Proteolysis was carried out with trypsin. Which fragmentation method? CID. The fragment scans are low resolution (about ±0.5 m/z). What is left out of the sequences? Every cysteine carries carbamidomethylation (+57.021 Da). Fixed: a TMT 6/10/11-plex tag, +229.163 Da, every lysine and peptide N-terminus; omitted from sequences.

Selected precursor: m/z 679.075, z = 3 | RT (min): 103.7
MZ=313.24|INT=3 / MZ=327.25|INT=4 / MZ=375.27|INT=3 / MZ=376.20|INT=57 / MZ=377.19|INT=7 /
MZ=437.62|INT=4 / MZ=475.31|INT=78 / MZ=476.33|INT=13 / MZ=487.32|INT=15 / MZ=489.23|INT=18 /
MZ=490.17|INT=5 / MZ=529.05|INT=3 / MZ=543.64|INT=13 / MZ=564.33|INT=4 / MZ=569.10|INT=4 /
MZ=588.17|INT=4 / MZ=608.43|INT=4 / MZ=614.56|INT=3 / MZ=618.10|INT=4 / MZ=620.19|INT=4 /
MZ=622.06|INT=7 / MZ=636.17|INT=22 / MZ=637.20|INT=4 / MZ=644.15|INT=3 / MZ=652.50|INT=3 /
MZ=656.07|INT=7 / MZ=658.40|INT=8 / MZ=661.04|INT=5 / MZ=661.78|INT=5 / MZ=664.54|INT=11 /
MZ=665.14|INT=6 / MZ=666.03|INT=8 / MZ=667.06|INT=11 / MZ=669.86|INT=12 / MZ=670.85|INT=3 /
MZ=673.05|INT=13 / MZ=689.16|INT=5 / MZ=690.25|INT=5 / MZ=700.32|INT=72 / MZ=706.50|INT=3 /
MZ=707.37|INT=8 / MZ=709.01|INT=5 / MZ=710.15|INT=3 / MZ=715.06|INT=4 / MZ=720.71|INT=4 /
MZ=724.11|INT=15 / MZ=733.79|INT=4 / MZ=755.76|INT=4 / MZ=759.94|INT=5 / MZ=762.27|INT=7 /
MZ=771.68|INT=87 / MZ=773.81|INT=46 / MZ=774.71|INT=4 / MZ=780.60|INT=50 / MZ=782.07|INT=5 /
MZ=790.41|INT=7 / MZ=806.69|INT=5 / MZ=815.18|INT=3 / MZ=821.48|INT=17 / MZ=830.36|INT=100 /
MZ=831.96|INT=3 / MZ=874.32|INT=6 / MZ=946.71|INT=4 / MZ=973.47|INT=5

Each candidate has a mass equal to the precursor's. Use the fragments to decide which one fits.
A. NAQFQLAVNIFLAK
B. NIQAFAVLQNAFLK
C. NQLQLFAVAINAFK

B.

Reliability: confident
Annotated peaks: y1 +K = 376.20, y2 +L = 489.23, y3 +F = 636.17, y4 +A = 707.37, y5 +N = 821.48, y6(2+) +Q = 475.31, b6 = 874.32, b7 +V = 973.47, b7(2+) = 487.32, b8(2+) +L = 543.64, b10(2+) +QN = 664.54, b11(2+) +A = 700.32, b12(2+) +F = 773.81, b13(2+) +L = 830.36, parent-H2O(3+) = 673.05, y1 isotope = 377.19, y2 isotope = 490.17, y3 isotope = 637.20